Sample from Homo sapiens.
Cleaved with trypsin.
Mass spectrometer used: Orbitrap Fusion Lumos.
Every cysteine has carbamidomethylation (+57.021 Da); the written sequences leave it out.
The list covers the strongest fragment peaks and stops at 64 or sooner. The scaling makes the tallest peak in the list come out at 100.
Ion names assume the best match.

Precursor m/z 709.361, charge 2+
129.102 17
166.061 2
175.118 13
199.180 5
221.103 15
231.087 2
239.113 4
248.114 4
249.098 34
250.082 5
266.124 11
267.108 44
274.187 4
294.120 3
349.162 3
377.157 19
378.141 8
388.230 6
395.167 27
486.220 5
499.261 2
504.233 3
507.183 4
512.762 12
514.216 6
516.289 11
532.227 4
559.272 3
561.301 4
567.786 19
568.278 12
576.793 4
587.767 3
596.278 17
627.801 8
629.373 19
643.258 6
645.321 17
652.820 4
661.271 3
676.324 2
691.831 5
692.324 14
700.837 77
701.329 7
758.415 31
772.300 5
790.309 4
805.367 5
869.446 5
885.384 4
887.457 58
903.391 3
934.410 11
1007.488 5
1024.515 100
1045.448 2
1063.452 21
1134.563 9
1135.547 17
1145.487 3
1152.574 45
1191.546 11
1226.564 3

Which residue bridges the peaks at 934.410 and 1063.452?
Spacing 129.042 -> glutamate (E), residue mass 129.043.

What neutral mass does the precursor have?
By the relation M = (m/z − 1.00728) × 2, M is 1416.707 Da.

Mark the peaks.
175.118 (y1), 199.180 (a2), 532.227 (y8^2+), 561.301 (y4), 587.767 (y9-NH3^2+), 596.278 (y9^2+), 652.820 (y10^2+), 676.324 (y5), 805.367 (y6), 934.410 (y7), 1045.448 (y8-H2O), 1063.452 (y8), 1191.546 (y9)

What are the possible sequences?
{"LLKEEEDEKER": "confident"}
Another precursor seems to contribute: EHQHEEIQNVR, charge 2, m/z 709.84; its peaks: 267.108 (b2), 274.187 (y2), 388.230 (y3), 395.167 (b3), 516.289 (y4), 629.373 (y5), 661.271 (b5), 758.415 (y6), 790.309 (b6), 887.457 (y7), 903.391 (b7), 1024.515 (y8), 1145.487 (b9), 1152.574 (y9)